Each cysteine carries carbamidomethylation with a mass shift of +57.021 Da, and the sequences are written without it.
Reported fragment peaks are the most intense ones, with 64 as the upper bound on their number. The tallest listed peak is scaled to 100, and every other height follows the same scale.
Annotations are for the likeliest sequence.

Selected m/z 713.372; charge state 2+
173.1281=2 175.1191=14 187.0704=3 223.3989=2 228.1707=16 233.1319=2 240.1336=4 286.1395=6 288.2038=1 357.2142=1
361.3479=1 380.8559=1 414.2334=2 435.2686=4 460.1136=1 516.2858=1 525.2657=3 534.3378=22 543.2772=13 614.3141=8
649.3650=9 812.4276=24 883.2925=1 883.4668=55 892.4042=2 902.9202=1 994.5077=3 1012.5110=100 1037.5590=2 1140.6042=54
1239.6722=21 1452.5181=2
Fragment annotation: y1 = 175.1191 | b2 = 187.0704 | internal-VK = 228.1707 | b3 = 286.1395 | y2 = 288.2038 | internal-VKE = 357.2142 | b4 = 414.2334 | y3 = 435.2686 | b5-H2O = 525.2657 | y4 = 534.3378 | b5 = 543.2772 | b6 = 614.3141 | y5 = 649.3650 | y6 = 812.4276 | y7 = 883.4668 | b8 = 892.4042 | y8-H2O = 994.5077 | y8 = 1012.5110 | y9 = 1140.6042 | y10 = 1239.6722
ID: ADVKEAYDVFLR 0.99
PTMs: none
Elemental formula: C65H100N16O20
Backbone bonds with an ion: 10 of 11
Species: Nitrososphaera viennensis
Observed mass: 1424.729 Da
Residues whose order the peaks leave open: A1-D2

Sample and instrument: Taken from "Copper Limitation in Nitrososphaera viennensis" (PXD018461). organism=Nitrososphaera viennensis EN76. Experimental condition: strain: EN76; material: cells; treatment: copper limitation (TETA chelator); time: 13 days; extract: TRIzol protein extract. Enzyme: trypsin. Source instrument: Q Exactive Plus. Fragment m/z values are singly charged equivalents where a charge could be assigned, and as recorded otherwise.